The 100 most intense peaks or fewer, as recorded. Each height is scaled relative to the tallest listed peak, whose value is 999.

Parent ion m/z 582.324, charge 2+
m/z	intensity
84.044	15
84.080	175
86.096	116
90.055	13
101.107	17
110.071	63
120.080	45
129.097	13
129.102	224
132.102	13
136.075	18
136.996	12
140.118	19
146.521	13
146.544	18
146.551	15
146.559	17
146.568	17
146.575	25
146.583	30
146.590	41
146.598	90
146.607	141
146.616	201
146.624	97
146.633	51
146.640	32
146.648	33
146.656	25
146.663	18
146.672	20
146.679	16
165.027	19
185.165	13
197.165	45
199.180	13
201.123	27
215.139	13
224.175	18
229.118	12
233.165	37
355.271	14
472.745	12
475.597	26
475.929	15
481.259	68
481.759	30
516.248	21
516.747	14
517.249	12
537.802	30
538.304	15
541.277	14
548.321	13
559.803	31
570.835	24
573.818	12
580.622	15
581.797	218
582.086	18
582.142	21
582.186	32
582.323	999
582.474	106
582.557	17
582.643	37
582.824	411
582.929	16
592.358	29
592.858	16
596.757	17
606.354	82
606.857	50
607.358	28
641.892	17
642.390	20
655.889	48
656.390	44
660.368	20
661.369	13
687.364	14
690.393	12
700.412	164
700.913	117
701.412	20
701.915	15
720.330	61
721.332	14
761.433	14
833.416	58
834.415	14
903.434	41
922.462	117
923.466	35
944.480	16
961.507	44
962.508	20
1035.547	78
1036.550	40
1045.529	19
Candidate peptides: {"KLFDRSVDLA": "99%"}
PTMs: none | Molecular formula: C52H86N14O16 | Share of listed intensity explained: 36% | From protein: Protein lin-37 homolog (LIN37, Q96GY3) | Position in protein: 98-107 | Species: Homo sapiens | Neutral mass: 1162.633 Da | Order not fixed by the main ion series: F3-D4, R5-D8
Interpreted peaks:
- 90.055: y1
- 660.368: y6
- 922.462: y8
- 1035.547: y9
- 961.507: b8
- 481.259: b8++
- 537.802: b9++
- 224.175: b2-H2O
- 944.480: b8-NH3
- 472.745: b8-NH3++
- 101.107: a1
- 573.818: precursor-NH3++
- 582.323: precursor++
- 84.080: Imm-K-NH3
- 86.096: Imm-L/I
- 120.080: Imm-F
- 481.759: b8++ isotope
- 538.304: b9++ isotope
- 661.369: y6 isotope
- 923.466: y8 isotope
- 962.508: b8 isotope
- 1036.550: y9 isotope

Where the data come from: Species sampled: Homo sapiens. Conditions of this sample: run type: fraction series; strain: SK-N-MC expressing HLA-A*02:01; material: cells; health: Ewing sarcoma; treatment: interferon gamma; dose: 100 IU/mL; time: 24 h; extract: HLA class I peptides (bb7.2 immunoprecipitation); fraction: 10. No digest: the peptides were measured without adding a protease. Recorded with HCD fragmentation (instrument: Orbitrap Fusion).